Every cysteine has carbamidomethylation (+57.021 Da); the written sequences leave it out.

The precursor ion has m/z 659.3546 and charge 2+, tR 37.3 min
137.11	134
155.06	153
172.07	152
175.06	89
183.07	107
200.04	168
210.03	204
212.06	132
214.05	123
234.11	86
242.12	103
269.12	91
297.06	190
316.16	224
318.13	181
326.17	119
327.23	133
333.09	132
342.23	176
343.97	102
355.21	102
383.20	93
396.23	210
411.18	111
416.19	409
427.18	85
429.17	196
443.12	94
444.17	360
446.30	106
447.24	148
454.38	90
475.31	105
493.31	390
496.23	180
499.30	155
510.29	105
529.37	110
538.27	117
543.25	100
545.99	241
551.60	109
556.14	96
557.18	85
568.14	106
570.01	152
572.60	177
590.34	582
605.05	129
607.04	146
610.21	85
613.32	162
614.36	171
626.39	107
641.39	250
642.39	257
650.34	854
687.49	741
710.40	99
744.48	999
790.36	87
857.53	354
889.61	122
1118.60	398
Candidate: QAGGFLGPPPPSGK[+8.0142] (firm, 99%)
Calculated monoisotopic mass: 1316.6968 Da
Mass error: -1.7 ppm
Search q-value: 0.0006
Order not fixed by the main ion series: Q1-A2, G3-F5, P11-S12
Fragment assignments: 137.11 y1-H2O, 155.06 y1, 172.07 a2, 183.07 b2-NH3, 200.04 b2, 212.06 y2, 297.06 b4-NH3, 396.23 y4, 443.12 b5-H2O, 444.17 b5-NH3, 475.31 y5-H2O, 493.31 y5, 590.34 y6, 613.32 b7-H2O, 614.36 b7-NH3, 650.34 parent-H2O++, 687.49 y7, 710.40 b8-H2O, 744.48 y8, 857.53 y9, 1118.60 y12

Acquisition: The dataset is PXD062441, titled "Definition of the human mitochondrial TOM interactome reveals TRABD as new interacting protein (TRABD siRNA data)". Sample species: Homo sapiens. Peptides were produced with trypsin as the protease. The instrument in this experiment was Orbitrap Ascend; ions were fragmented by HCD. MS2 resolution: low (0.5 m/z tolerance).